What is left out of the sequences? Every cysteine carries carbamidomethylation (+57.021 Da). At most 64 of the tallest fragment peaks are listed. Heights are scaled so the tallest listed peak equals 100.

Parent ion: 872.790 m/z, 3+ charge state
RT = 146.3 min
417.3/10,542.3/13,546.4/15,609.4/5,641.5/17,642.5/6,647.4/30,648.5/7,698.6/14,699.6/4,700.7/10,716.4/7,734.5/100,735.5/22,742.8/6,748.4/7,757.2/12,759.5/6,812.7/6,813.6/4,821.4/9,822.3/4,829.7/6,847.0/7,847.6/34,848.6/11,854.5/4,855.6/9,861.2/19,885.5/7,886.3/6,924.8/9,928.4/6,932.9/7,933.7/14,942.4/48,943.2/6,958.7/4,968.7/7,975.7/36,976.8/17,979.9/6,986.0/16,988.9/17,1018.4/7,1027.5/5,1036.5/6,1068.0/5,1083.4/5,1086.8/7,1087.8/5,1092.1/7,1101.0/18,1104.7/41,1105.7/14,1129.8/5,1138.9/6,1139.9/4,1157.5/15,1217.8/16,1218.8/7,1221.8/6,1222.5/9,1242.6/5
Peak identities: {"y3": 417.3, "y4": 546.4, "y5": 647.4, "y6": 734.5, "y7": 847.6, "y8": 975.7, "y9": 1104.7, "y10": 1217.8, "y10 2+": 609.4, "y17 2+": 988.9, "b6": 641.5, "b9": 968.7, "b13 2+": 700.7, "b14 2+": 757.2, "b17 2+": 942.4, "b18 2+": 986.0, "b21 2+": 1157.5, "b22 2+": 1221.8, "y9-H2O": 1086.8, "b20 2+ or y19-H2O 2+": 1101.0, "b6 iso1": 642.5, "y5 iso1": 648.5, "y6 iso1": 735.5, "y7 iso1": 848.6, "y8 iso1": 976.8, "y9-H2O iso1": 1087.8, "y9 iso1": 1105.7, "y10 iso1": 1218.8}
Possible peptides:
1) VKNGLEPTEVANFLEQLSTEIER (prob. 99%)
Calculated mass: 2615.3443 Da
Explained intensity: 68%
Protein: Uncharacterized protein (NWMN_1102, A0A0H3KFX5)
Protein positions: 16-38

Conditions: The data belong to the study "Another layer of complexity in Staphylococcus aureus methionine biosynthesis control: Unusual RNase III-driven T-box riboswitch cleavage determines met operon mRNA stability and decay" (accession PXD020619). The origin of the sample is Staphylococcus aureus subsp. aureus str. Newman. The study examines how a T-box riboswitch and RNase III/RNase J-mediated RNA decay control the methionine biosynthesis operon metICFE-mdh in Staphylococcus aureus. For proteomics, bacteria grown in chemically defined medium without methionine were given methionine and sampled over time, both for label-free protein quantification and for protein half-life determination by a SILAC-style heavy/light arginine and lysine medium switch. The sample: strain: Newman; material: cells; medium: chemically defined medium without methionine; treatment: methionine addition after methionine deprivation; dose: 10 mM methionine; time: 60 min after methionine addition; method: Orbitrap Elite, label-free. Peptides were generated by digestion with trypsin. Fragmentation: CID. Fragment m/z values are accurate only to about 0.5.